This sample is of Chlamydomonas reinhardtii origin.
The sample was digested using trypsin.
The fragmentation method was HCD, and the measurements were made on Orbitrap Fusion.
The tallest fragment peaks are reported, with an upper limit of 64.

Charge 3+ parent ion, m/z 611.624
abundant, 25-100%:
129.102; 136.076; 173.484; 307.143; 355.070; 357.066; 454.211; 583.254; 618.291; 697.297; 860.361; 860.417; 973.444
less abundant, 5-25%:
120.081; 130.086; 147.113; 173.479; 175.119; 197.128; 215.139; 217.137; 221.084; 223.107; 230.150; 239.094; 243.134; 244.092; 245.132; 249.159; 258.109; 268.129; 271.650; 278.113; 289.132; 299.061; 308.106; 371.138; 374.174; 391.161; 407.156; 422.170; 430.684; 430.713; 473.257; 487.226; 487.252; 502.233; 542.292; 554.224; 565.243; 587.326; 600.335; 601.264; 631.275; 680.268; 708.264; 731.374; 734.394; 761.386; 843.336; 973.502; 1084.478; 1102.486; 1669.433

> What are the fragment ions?
120.081 F immonium, 129.102 y1-H2O, 130.086 y1-NH3, 136.076 Y immonium, 147.113 y1, 215.139 internal LE-CO, 217.137 internal ML-CO, 230.150 b2, 243.134 internal LE, 244.092 internal NE, 245.132 internal ML, 258.109 internal EQ, 278.113 internal YN, 289.132 y2-H2O, 307.143 y2, 308.106 internal FC(cam), 374.174 internal MLE, 391.161 internal NEF, 407.156 internal YNE, 422.170 y6-NH3^2, 430.684 y6^2, 430.713 b7^2, 454.211 y3, 487.226 y7^2, 487.252 b4, 502.233 internal EQML, 554.224 internal YNEF, 565.243 y4-H2O, 583.254 y4, 601.264 b5-NH3, 618.291 b5, 680.268 y5-NH3, 697.297 y5, 731.374 b6, 843.336 y6-NH3, 860.361 y6, 860.417 b7, 973.444 y7, 973.502 b8, 1084.478 y8-H2O, 1102.486 y8

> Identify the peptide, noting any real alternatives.
1. TKEQMLELYNEFC(cam)K (99%)